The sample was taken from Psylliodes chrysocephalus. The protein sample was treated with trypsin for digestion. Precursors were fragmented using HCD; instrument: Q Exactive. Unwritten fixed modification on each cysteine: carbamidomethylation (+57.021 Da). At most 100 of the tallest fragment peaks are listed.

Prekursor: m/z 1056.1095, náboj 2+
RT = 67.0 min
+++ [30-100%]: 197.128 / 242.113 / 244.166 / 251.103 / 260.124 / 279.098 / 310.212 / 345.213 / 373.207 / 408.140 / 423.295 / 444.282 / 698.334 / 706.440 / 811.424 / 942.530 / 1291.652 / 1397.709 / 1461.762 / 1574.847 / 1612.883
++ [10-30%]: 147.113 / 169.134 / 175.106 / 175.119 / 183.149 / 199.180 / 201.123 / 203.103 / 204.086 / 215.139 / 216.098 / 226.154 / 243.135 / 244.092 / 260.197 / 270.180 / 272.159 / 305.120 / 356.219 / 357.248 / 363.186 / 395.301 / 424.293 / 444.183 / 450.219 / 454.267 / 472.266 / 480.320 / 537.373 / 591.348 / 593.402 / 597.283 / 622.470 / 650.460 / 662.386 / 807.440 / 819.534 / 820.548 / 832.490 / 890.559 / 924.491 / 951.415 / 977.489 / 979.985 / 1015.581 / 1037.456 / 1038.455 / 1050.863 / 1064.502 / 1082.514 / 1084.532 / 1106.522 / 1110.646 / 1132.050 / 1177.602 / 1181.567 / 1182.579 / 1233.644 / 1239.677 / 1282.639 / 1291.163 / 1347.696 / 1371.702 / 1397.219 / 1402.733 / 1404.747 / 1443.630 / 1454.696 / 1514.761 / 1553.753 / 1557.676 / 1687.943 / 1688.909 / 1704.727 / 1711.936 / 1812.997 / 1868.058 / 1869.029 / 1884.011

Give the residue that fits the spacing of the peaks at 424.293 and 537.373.
Spacing 113.080 -> leucine or isoleucine (L/I), residue mass 113.084.

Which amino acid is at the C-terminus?
Lysine, i.e. K.

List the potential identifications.
KVPVLIGINSEEGLAFSLPK
Reliability: 99%

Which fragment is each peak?
y1 147.11, y2-H2O 226.15, y2 244.17, PVL internal 310.21, y3 357.25, PVLI internal 423.30, b4 424.29, y4 444.28, PVLIG internal 480.32, b5 537.37, y5 591.35, PVLIGI internal 593.40, b6 650.46, y6 662.39, y8 832.49, y18 2+ 942.53, y11 1177.60, y12 1291.65, y13 1404.75, y14 1461.76, y15 1574.85, y16 1687.94, b18 1868.06

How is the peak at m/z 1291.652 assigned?
Assignment for m/z 1291.652: y12, i.e. the last 12 residues (NSEEGLAFSLPK), charge 1+.